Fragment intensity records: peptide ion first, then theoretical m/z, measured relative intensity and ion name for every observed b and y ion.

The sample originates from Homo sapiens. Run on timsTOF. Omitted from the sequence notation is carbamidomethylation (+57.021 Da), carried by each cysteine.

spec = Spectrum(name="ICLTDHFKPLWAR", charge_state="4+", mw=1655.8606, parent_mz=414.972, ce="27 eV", mzs=np.array([175.119, 246.156, 274.122, 432.235, 459.271, 508.255, 527.801, 545.319, 613.324, 635.838, 642.372, 770.467, 917.536, 1169.621]), intensities=np.array([302, 278, 344, 358, 458, 255, 490, 472, 311, 387, 1000, 490, 302, 123]), assignment=["y1", "y2", "b2", "y3", "y7++", "b8++", "y8++", "y4", "b10++", "y10++", "y5", "y6", "y7", "y9"])

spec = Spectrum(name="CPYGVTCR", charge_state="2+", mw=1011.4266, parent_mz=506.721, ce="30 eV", mzs=np.array([421.154, 436.197, 535.266, 592.287, 755.350, 852.403]), intensities=np.array([985, 1000, 390, 787, 890, 904]), assignment=["b3", "y3", "y4", "y5", "y6", "y7"])

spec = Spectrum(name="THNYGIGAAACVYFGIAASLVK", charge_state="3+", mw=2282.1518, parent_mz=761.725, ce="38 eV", mzs=np.array([353.157, 407.696, 443.214, 446.297, 516.220, 588.372, 686.326, 701.456, 743.347, 758.477, 799.424, 814.384, 885.421, 905.545, 956.458, 1068.609, 1215.557]), intensities=np.array([394, 659, 599, 1000, 765, 644, 273, 538, 341, 553, 341, 333, 462, 811, 447, 773, 235]), assignment=["b3", "b8++", "b9++", "y4", "b4", "y6", "b6", "y7", "b7", "y8", "y16++", "b8", "b9", "y9", "b10", "y10", "b12"])

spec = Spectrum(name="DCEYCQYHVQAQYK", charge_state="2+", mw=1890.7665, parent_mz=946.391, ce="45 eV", mzs=np.array([405.107, 736.399, 873.458, 1036.521, 1156.382, 1383.509]), intensities=np.array([1000, 476, 857, 413, 381, 651]), assignment=["b3", "y6", "y7", "y8", "b8", "b10"])

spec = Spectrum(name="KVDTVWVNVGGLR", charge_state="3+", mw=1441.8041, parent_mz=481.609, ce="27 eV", mzs=np.array([251.161, 343.198, 345.224, 365.200, 402.246, 444.245, 501.314, 543.314, 615.357, 714.426, 729.393, 828.461, 942.504]), intensities=np.array([497, 600, 317, 731, 883, 586, 545, 414, 876, 621, 1000, 510, 435]), assignment=["y5++", "b3", "y3", "b6++", "y4", "b4", "y5", "b5", "y6", "y7", "b6", "b7", "b8"])

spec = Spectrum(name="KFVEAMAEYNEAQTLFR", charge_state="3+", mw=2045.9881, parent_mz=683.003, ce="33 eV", mzs=np.array([435.271, 536.319, 575.319, 664.378, 706.359, 735.415, 777.396, 864.457, 906.439, 978.500]), intensities=np.array([791, 286, 110, 615, 945, 472, 1000, 374, 483, 374]), assignment=["y3", "y4", "b5", "y5", "b6", "y6", "b7", "y7", "b8", "y8"])